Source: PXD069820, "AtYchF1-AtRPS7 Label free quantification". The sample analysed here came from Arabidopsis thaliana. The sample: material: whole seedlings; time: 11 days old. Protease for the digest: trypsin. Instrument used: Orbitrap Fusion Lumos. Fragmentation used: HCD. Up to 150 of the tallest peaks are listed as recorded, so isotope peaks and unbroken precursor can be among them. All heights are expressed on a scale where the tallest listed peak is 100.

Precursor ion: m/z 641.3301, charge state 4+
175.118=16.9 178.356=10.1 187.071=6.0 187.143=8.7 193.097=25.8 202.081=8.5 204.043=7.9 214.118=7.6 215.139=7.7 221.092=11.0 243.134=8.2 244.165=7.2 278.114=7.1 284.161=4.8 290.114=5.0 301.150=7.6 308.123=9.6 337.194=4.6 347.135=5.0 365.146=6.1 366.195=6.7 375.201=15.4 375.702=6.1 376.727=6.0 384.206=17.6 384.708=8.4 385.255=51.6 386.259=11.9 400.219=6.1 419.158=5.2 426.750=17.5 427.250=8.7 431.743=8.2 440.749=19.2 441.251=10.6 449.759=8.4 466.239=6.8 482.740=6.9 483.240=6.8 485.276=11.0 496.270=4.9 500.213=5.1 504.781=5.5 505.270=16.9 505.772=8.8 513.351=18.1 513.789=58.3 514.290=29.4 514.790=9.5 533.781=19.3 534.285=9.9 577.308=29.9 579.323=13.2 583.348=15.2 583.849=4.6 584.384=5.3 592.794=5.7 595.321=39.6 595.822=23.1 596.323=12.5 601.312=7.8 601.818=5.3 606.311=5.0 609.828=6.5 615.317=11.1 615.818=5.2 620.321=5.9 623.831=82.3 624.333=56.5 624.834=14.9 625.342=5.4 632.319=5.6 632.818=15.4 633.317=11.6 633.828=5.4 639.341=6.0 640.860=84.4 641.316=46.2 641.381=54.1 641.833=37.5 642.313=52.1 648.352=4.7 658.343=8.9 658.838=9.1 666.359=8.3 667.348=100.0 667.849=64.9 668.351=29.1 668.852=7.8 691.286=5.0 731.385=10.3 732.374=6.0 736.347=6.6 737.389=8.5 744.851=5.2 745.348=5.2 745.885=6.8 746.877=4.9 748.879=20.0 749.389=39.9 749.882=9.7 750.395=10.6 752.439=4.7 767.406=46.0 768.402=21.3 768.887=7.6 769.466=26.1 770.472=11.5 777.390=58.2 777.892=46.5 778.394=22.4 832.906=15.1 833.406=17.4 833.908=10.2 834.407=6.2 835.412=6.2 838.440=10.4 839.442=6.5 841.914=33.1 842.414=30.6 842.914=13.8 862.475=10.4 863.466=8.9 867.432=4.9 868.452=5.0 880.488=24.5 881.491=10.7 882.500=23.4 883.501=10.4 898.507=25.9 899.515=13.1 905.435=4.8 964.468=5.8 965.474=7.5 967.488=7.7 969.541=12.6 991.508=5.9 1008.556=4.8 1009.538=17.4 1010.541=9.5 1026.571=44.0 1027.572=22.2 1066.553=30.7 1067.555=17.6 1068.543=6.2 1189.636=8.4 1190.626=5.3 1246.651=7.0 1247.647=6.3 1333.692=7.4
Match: KAHELSTIEGYSGYGAEQGAKPLR [confident, 99%]
Mods: none
Theoretical neutral mass: 2561.2874 Da
Precursor mass error: +1.5 ppm
Organism: Arabidopsis thaliana
Residues whose order the peaks leave open: K1-H3, Q18-G19, P22-L23
Assignments: [(175.118, "y1"), (187.071, "int(EG)"), (187.143, "int(TI-CO)"), (193.097, "int(GY-CO)"), (215.139, "int(TI)"), (221.092, "int(GY)"), (243.134, "int(EL)"), (278.114, "int(GYG)"), (290.114, "int(GYS-H2O)"), (308.123, "int(GYS)"), (337.194, "b3"), (365.146, "int(GYSG)"), (375.201, "b7-H2O^2"), (375.702, "b7-H2O^2 M+1"), (376.727, "y7-NH3^2"), (384.206, "b7^2"), (384.708, "b7^2 M+1"), (385.255, "y3"), (386.259, "y3 M+1"), (431.743, "b8-H2O^2"), (440.749, "b8^2"), (441.251, "b8^2 M+1"), (449.759, "y8^2"), (466.239, "b4"), (485.276, "y9^2"), (496.270, "b9-H2O^2"), (504.781, "y10-H2O^2"), (505.270, "b9^2"), (505.772, "b9^2 M+1"), (513.351, "y4"), (513.789, "y10^2"), (514.290, "y10^2 M+1"), (514.790, "y10^2 M+2"), (533.781, "b10^2"), (534.285, "b10^2 M+1"), (579.323, "b5"), (584.384, "y5"), (595.321, "y11^2"), (595.822, "y11^2 M+1"), (596.323, "y11^2 M+2"), (606.311, "b11-H2O^2"), (615.317, "b11^2"), (615.818, "b11^2 M+1"), (623.831, "y12^2"), (624.333, "y12^2 M+1"), (624.834, "y12^2 M+2"), (648.352, "b6-H2O"), (658.343, "y13-H2O^2"), (666.359, "b6"), (667.348, "y13^2"), (667.849, "y13^2 M+1"), (668.351, "y13^2 M+2"), (668.852, "y13^2 M+3"), (748.879, "y14^2"), (749.389, "b7-H2O"), (750.395, "b7-H2O M+1"), (752.439, "y7-NH3"), (767.406, "b7"), (768.402, "b7 M+1"), (769.466, "y7"), (770.472, "y7 M+1"), (777.390, "y15^2"), (777.892, "y15^2 M+1"), (778.394, "y15^2 M+2"), (832.906, "b16^2"), (833.406, "y16-NH3^2"), (833.908, "y16-NH3^2 M+1"), (834.407, "y16-NH3^2 M+2"), (841.914, "y16^2"), (842.414, "y16^2 M+1"), (842.914, "y16^2 M+2"), (862.475, "b8-H2O"), (863.466, "b8-NH3"), (880.488, "b8"), (881.491, "b8 M+1"), (898.507, "y8"), (899.515, "y8 M+1"), (969.541, "y9"), (1008.556, "y10-H2O"), (1009.538, "b9"), (1010.541, "b9 M+1"), (1026.571, "y10"), (1027.572, "y10 M+1"), (1066.553, "b10"), (1067.555, "b10 M+1"), (1189.636, "y11"), (1246.651, "y12"), (1247.647, "y12 M+1"), (1333.692, "y13")]